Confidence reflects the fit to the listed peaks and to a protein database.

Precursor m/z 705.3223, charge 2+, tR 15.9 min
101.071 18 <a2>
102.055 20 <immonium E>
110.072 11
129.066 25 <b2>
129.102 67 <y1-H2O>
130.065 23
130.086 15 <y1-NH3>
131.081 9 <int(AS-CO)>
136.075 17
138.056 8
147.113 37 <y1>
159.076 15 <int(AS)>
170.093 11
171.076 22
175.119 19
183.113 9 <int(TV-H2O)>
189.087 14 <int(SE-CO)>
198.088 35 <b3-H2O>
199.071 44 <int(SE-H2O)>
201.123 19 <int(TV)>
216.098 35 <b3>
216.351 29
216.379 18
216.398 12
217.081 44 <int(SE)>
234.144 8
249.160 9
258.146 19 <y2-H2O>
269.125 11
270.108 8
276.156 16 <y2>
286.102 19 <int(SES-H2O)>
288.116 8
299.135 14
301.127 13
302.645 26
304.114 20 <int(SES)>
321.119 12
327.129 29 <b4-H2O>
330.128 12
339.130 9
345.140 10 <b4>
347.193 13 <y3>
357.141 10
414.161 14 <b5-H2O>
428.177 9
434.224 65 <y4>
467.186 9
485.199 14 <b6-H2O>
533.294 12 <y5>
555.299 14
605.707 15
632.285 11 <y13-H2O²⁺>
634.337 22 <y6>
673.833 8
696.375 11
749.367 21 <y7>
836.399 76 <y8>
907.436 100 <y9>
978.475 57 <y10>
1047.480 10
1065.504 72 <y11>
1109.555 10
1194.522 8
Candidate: GASESAASDTVSAEK
Estimated probability: 0.99
Chemical formula: C55H92N16O27
Share of listed intensity explained: 71%
Backbone bonds with an ion: 13 of 14
Taxon: Echinococcus multilocularis
Neutral mass: 1408.630 Da
Order taken from the database: G1-A2

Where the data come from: The sample material stems from Echinococcus multilocularis. Conditions of this sample: material: metacestode vesicle tissue; method: nanoLC C18, Q Exactive, data-dependent label-free. The peptides result from digestion with trypsin. Fragmentation = HCD.